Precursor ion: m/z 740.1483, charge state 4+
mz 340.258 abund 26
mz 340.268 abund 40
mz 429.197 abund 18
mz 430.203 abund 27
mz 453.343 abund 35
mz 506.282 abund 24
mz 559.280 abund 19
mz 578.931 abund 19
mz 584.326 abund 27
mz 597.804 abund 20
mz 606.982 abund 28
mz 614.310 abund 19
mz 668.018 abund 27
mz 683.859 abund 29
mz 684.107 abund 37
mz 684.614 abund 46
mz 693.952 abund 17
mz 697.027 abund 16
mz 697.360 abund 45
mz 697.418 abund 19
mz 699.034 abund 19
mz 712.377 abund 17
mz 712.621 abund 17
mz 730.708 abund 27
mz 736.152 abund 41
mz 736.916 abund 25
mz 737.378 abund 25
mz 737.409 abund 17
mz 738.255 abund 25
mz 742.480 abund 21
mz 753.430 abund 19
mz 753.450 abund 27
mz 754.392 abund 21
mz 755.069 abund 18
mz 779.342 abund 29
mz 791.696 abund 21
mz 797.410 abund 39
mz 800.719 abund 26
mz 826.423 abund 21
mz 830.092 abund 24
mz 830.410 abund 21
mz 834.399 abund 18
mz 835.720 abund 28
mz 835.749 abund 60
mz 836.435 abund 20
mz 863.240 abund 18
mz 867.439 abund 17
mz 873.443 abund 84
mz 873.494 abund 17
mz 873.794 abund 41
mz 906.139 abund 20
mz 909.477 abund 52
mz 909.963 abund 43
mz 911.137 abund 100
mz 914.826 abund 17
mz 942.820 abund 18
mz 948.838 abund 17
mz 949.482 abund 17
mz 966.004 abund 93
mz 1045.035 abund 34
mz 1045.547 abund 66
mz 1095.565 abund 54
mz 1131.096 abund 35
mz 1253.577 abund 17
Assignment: ILLLDEATSALDTESEKVVQEALDKAR
Assignment confidence: high, 90%
Alternatives: none
Molecular formula: C127H217N33O47; Precursor error: +1.2 ppm; Explained intensity: 42%; Cleavages seen: 12 of 26; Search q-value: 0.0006; Source protein: ATP binding cassette subfamily B member 1 (ABCB1, A0A3Q1MAB2); Order not fixed by the main ion series: D12-E14, S15-R27
Peak assignments: {"y13^2": 736.916, "y16^2": 909.477, "y17^2": 966.004, "y18^3": 668.018, "y19^2": 1045.035, "y19^3": 697.027, "y20^2": 1095.565, "y20^3": 730.708, "y21^2": 1131.096, "y21^3": 754.392, "y22^3": 797.410, "y23^3": 835.749, "y24^3": 873.443, "y25^3": 911.137, "y26^3": 948.838, "b3": 340.258, "b4": 453.343, "b6": 697.418, "y9-H2O^2": 506.282, "internal LDEA": 429.197}

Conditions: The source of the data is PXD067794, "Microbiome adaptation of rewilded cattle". Material from Bos taurus was analysed. Sample conditions: material: feces; setting: rewilded free-ranging herd, forest and coastal foraging; extract: microbial cell protein, in-gel tryptic digest. The sample was digested using trypsin. Recorded on timsTOF Pro.